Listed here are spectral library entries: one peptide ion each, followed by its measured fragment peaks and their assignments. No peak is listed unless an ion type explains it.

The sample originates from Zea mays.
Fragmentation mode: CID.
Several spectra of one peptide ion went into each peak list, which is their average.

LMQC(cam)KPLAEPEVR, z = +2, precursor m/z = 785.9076
274.1806 = 61 "y2", 289.1274 = 100 "int. C(cam)K",
373.1852 = 99 "b3", 417.1848 = 74 "int. QC(cam)K",
500.2730 = 214 "y4", 505.2172 = 58 "a4",
533.2128 = 115 "b4", 599.8123 = 65 "y10++",
629.3115 = 96 "y5", 655.3239 = 107 "y11-NH3++",
661.3041 = 215 "b5", 663.8349 = 146 "y11++",
700.3535 = 121 "y6", 729.3526 = 92 "y12++",
813.4339 = 48 "y7", 910.4863 = 1000 "y8",
942.4797 = 48 "b8", 1038.5812 = 114 "y9",
1071.5226 = 72 "b9", 1198.6134 = 73 "y10"
ID confidence: 99%